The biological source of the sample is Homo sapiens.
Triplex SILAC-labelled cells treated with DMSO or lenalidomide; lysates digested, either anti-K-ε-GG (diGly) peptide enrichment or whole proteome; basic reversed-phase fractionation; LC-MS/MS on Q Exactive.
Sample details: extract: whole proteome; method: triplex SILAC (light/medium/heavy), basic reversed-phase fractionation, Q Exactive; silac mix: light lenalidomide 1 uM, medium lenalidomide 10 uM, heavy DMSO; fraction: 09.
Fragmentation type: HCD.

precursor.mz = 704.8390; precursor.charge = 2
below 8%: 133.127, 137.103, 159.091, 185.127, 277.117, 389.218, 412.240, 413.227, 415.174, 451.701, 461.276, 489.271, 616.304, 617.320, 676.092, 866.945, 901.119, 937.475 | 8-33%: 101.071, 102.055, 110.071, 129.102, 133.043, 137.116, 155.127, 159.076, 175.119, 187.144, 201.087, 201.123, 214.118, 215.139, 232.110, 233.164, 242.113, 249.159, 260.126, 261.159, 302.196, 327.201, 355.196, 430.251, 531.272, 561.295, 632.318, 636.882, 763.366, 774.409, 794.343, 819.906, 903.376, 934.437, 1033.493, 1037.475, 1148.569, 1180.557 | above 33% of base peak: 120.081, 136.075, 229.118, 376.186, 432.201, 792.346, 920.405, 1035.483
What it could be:
  VEFLQC[Carbamidomethyl]TVPC[Carbamidomethyl]R	confident, 99%
Formula: C60H97N17O18S2 | Calculated monoisotopic mass: 1407.6639 Da | Mass error: -0.3 ppm | Share of listed intensity explained: 53% | Protein: 60S ribosomal export protein NMD3 (NMD3, Q96D46) | Order taken from the database: V1-E2, P9-C10
What each peak is:
y1 175.119
y3 432.201
y4 531.272
y5 632.318
y6 792.346
y7 920.405
y8 1033.493
y9 1180.557
b2 229.118
b3 376.186
b4 489.271
y3-NH3 415.174
y7-NH3 903.376
y7-H2O(2+) 451.701
a2 201.123
a4 461.276
int(FL-CO) 233.164
int(FL) 261.159
int(EF) 277.117
int(FLQ) 389.218
imm Q 101.071
imm E 102.055
imm F 120.081
imm C(cam) 133.043